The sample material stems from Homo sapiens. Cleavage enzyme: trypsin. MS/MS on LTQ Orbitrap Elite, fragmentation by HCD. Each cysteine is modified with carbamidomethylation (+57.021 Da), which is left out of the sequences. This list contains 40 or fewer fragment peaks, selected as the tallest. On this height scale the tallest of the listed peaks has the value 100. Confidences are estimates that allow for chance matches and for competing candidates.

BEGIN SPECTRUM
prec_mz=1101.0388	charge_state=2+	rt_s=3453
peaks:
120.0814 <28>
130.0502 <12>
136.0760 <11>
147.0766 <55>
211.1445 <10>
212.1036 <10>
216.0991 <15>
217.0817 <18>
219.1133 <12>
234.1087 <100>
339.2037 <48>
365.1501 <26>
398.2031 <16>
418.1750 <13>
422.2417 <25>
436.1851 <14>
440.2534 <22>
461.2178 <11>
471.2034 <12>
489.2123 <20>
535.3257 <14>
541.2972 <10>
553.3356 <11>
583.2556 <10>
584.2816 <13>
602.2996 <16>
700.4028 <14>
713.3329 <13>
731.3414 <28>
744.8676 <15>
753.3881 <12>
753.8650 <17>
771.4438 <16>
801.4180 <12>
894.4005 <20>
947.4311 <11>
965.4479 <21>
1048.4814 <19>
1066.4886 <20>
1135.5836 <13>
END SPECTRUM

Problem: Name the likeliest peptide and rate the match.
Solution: AGTCVLEYATPLQTLFAMSQ
Est. probability: 0.99

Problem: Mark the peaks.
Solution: 147.0766 y1 +Q | 234.1087 y2 +S | 365.1501 y3 +M | 436.1851 y4 +A | 583.2556 y5 +F | 1135.5836 y10 | 489.2123 b5 | 602.2996 b6 +L | 731.3414 b7 +E | 894.4005 b8 +Y | 965.4479 b9 +A | 1066.4886 b10 +T | 130.0502 y1-NH3 | 216.0991 y2-H2O | 217.0817 y2-NH3 | 418.1750 y4-H2O | 212.1036 b3-H2O | 471.2034 b5-H2O | 584.2816 b6-H2O | 713.3329 b7-H2O | 947.4311 b9-H2O | 1048.4814 b10-H2O | 461.2178 a5 | 211.1445 internal-PL | 219.1133 internal-FA | 339.2037 internal-PLQ | 440.2534 internal-TPLQ | 553.3356 internal-PLQTL | 700.4028 internal-PLQTLF | 120.0814 F immonium | 136.0760 Y immonium

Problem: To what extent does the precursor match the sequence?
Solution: Calculated m/z 1101.0345 implies an error of +3.9 ppm.

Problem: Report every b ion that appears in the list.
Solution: b5, b6, b7, b8, b9 and b10.

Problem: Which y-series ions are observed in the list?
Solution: y1, y2, y3, y4, y5 and y10.